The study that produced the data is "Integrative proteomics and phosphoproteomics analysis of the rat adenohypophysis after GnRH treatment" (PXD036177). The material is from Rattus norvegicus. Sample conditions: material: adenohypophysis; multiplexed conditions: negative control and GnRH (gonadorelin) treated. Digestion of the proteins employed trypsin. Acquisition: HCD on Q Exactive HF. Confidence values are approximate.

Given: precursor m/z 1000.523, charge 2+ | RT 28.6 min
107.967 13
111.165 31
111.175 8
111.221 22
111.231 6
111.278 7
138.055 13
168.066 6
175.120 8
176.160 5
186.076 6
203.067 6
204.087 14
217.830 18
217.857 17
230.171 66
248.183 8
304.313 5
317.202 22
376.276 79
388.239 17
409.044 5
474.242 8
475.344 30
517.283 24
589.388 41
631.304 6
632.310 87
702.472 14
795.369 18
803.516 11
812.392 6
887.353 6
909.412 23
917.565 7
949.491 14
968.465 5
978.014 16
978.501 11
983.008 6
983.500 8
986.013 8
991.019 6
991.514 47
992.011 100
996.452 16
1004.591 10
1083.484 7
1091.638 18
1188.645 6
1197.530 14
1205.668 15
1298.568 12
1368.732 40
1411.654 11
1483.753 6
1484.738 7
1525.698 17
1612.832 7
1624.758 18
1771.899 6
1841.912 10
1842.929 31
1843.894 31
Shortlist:
- [+229.1629]-SAEDYNSSNTLNVK[+229.1629] 0.99
Modified residues: a TMT 6/10/11-plex tag on the N-terminus and a TMT 6/10/11-plex tag on K14; Chemical formula: C79[13C]8H140N20[15N]2O31; Monoisotopic mass: 1999.0264 Da; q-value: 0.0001; Species: Rattus norvegicus; Residues the ladder does not order: none
Ions assigned: 230.171 [intact tag]; 317.202 [b1+]; 376.276 [y1+]; 388.239 [b2+]; 475.344 [y2+]; 517.283 [b3+]; 589.388 [y3+]; 632.310 [b4+]; 702.472 [y4+]; 795.369 [b5+]; 803.516 [y5+]; 909.412 [b6+]; 917.565 [y6+]; 991.514 [precursor-H2O++]; 992.011 [precursor-NH3++]; 996.452 [b7+]; 1004.591 [y7+]; 1083.484 [b8+]; 1091.638 [y8+]; 1188.645 [y9-NH3+]; 1197.530 [b9+]; 1205.668 [y9+]; 1298.568 [b10+]; 1368.732 [y10+]; 1411.654 [b11+]; 1483.753 [y11+]; 1525.698 [b12+]; 1624.758 [b13+]